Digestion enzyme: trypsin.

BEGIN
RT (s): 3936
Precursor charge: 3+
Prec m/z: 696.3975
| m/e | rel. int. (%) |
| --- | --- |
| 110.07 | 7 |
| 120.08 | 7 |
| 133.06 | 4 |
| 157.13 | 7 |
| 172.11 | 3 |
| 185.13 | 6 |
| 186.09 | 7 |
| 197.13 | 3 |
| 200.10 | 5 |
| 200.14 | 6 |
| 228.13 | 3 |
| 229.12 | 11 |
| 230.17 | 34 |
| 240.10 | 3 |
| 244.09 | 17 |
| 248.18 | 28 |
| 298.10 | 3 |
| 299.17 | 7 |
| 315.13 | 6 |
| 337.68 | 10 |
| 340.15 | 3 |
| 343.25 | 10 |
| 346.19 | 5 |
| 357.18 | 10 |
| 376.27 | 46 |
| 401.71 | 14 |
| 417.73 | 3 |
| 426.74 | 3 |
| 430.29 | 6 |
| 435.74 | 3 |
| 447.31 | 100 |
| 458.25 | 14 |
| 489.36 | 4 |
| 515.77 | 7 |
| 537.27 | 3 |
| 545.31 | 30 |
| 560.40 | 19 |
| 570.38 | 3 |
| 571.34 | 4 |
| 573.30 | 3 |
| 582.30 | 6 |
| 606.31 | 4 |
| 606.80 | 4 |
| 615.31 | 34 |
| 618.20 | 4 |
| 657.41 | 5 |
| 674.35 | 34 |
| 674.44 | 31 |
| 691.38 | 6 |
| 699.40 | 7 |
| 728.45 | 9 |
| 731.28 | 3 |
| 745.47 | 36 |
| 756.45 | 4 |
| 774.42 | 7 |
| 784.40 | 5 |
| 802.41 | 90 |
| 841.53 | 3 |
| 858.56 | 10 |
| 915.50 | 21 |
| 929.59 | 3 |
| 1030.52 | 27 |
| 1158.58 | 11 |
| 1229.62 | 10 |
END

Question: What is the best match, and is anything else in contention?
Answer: (tmt)-ISDEQLDQAIANIAK(tmt)
Probability correct: 99%

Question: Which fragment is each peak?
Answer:
m/z 157.13: AI-CO internal
m/z 172.11: QA-CO internal
m/z 185.13: AI internal
m/z 186.09: AN internal
m/z 200.10: QA internal
m/z 200.14: NI-CO internal
m/z 228.13: NI internal
m/z 229.12: LD internal
m/z 230.17: whole tag
m/z 244.09: DQ internal
m/z 299.17: IAN internal
m/z 315.13: DQA internal
m/z 343.25: b1
m/z 357.18: QLD internal
m/z 376.27: y1
m/z 430.29: b2
m/z 447.31: y2
m/z 545.31: b3
m/z 560.40: y3
m/z 657.41: y4-NH3
m/z 674.35: b4
m/z 674.44: y4
m/z 728.45: y5-NH3
m/z 745.47: y5
m/z 774.42: a5
m/z 784.40: b5-H2O
m/z 802.41: b5
m/z 841.53: y6-NH3
m/z 858.56: y6
m/z 915.50: b6
m/z 929.59: y7
m/z 1030.52: b7
m/z 1158.58: b8
m/z 1229.62: b9

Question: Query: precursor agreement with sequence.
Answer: Computed m/z 696.3965, giving +1.5 ppm error.